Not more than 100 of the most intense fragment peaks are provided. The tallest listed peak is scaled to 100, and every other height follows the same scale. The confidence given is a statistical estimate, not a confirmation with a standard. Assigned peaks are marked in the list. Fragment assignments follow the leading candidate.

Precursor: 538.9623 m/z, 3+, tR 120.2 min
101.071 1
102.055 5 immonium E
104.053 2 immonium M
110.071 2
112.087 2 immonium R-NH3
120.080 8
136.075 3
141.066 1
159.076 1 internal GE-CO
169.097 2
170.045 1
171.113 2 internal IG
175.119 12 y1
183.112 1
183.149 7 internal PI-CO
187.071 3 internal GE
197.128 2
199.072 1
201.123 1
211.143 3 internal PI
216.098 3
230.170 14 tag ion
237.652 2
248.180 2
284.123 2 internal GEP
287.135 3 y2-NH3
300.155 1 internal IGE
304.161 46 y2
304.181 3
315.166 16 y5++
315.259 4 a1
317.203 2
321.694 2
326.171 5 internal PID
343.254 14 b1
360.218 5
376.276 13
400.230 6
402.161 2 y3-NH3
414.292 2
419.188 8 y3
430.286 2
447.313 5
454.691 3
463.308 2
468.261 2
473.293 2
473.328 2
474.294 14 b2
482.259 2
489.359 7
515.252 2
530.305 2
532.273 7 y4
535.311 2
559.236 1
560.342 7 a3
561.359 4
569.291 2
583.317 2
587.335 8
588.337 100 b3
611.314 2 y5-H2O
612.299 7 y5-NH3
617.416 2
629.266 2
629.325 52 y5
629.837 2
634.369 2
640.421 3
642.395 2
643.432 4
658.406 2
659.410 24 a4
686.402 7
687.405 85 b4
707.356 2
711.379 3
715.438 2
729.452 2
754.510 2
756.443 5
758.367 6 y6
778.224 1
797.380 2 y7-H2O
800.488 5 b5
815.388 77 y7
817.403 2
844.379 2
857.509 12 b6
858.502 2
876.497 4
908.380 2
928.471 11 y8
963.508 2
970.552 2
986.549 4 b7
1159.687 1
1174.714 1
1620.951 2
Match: (tmt)-IMNVIGEPIDER (0.99)
Modified residues: a TMT 6/10/11-plex tag on the N-terminus
Error: +0.1 ppm
Matched intensity: 77%
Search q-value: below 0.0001
Order taken from the database: none

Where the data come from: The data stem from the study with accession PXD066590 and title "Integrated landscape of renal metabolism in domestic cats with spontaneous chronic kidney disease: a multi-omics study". In terms of species, the sample is from Felis catus. Digestion was done with trypsin. Measurements were performed with Orbitrap Fusion Lumos as the instrument.